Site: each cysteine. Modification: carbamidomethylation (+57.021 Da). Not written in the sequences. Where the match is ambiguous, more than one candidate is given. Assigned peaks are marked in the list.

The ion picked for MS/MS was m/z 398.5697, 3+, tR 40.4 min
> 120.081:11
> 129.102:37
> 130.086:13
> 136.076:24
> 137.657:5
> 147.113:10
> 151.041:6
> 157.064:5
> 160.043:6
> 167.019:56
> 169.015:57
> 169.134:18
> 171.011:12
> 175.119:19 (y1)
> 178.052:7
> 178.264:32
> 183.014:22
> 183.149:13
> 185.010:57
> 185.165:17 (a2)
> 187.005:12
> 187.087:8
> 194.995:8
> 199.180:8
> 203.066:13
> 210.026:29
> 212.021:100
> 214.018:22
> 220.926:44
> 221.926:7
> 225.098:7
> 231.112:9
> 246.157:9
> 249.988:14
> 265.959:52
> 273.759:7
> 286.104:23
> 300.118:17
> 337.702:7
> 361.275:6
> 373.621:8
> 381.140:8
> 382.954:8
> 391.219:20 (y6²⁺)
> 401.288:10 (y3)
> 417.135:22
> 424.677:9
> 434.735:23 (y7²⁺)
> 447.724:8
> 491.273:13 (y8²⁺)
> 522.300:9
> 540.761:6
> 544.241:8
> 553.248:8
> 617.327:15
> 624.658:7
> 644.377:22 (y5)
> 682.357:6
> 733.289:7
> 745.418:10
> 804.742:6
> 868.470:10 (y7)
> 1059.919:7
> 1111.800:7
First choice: VLLSHQDLLR 0.90
Molecular formula: C53H92N16O15; Monoisotopic mass: 1192.6928 Da; Precursor error: -4.6 ppm; Explained intensity: 12%; Cleavages seen: 6 of 9; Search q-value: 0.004; Protein's organism: Mus musculus; Residues whose order the peaks leave open: V1-L2, Q6-D7

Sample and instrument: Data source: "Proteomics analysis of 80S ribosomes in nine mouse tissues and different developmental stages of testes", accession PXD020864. Source species: Mus musculus. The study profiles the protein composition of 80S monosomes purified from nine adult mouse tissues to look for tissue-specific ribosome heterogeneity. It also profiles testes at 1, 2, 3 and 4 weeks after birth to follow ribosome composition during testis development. Experimental condition: material: liver; time: adult; extract: 80S ribosome (monosome) proteins. Peptides were generated by digestion with trypsin. How were the spectra acquired? On Orbitrap Fusion Lumos, using HCD.